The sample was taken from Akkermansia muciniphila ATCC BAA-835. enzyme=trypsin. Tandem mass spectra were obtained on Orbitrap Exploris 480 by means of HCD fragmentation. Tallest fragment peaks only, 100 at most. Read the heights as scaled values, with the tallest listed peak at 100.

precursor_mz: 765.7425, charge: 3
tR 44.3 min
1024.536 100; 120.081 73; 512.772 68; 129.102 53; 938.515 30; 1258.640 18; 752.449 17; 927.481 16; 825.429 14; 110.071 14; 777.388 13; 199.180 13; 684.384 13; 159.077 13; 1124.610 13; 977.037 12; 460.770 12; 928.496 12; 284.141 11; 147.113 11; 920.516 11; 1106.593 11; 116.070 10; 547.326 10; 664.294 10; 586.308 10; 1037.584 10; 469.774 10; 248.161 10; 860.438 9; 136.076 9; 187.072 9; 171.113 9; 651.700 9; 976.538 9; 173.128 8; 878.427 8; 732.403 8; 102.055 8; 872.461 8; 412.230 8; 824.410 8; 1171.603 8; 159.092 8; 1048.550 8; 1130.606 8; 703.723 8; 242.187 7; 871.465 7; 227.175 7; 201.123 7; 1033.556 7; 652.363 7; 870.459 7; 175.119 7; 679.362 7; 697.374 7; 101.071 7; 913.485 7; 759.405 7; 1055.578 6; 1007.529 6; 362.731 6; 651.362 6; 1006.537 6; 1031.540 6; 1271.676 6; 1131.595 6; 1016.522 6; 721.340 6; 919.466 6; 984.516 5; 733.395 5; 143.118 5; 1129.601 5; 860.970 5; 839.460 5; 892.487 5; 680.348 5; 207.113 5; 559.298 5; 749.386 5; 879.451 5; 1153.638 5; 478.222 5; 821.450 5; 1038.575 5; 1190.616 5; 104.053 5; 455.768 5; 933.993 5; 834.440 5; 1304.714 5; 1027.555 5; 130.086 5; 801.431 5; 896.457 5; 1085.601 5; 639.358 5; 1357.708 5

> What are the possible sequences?
GEPWKVAGIVSFPGWHWLTK
Confidence: firm

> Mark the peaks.
y1 (147.113), y2 (248.161), y4 (547.326), y5 (684.384), y6 (870.459), y7 (927.481), y8 (1024.536), y8²⁺ (512.772), y9 (1171.603), y9²⁺ (586.308), y10 (1258.640), y11 (1357.708), y11²⁺ (679.362), y17²⁺ (1006.537), y18³⁺ (703.723), b2 (187.072), b6 (697.374), b8 (825.429), b9 (938.515), b10 (1037.584), b11 (1124.610), b12 (1271.676), y1-H2O (129.102), y1-NH3 (130.086), y2-NH3²⁺ (116.070), b6-NH3 (680.348), b11-H2O (1106.593), a2 (159.077), int. VA-CO (143.118), int. VA (171.113), int. PW (284.141), int. PGWH (478.222), int. PWKVAG (639.358), int. PGWHWL (777.388), immonium E (102.055), immonium H (110.071), immonium F (120.081), immonium W (159.092), y6 13C (871.465), y6 13C2 (872.461)